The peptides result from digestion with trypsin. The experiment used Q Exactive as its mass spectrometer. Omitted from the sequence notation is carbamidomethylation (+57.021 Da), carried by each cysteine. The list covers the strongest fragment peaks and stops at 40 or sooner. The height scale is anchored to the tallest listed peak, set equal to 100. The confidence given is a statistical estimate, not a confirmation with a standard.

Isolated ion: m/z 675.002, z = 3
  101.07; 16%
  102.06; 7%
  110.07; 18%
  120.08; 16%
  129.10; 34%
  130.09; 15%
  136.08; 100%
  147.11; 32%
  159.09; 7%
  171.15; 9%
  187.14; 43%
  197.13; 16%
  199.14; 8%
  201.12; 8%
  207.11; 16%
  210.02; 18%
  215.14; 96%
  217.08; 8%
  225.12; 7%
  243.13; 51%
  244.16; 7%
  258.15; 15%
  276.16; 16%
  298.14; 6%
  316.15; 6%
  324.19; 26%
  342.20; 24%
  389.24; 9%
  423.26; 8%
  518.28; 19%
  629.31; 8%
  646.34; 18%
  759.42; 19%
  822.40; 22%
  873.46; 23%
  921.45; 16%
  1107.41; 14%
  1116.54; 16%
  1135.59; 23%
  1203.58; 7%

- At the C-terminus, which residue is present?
  K, lysine.

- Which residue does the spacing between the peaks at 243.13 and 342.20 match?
  The distance between the peaks is 99.07, which fits the residue mass of valine (V), 99.07.

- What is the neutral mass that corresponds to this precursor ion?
  With 1.00728 as the proton mass, (m/z − 1.00728) × 3 = 2021.984 Da.

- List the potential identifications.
  EIVVTDYSDQNLQELEK, probability 0.99

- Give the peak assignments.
  136.08 imm. Y
215.14 a2
243.13 b2
129.10 y1-H2O
147.11 y1
324.19 b3-H2O
342.20 b3
873.46 y7
759.42 y6
518.28 y4
646.34 y5
101.07 imm. Q
1116.54 y9
276.16 y2
258.15 y2-H2O
130.09 y1-NH3
171.15 VV-CO internal
389.24 y3
201.12 VT internal
423.26 b4-H2O
217.08 TD internal
629.31 y5-NH3
199.14 VV internal
225.12 b2-H2O
102.06 a1
1203.58 y10
298.14 VTD-H2O internal
316.15 VTD internal

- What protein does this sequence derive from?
  Nicotinamide N-methyltransferase (NNMT, P40261), residues 80 to 96.

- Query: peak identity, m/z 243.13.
  The ion b2 accounts for m/z 243.13: the first 2 residues (EI), charge 1+.

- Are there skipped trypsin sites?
  No missed cleavages.

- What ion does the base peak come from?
  Peak at m/z 136.08, assigned imm. Y: the immonium ion of tyrosine.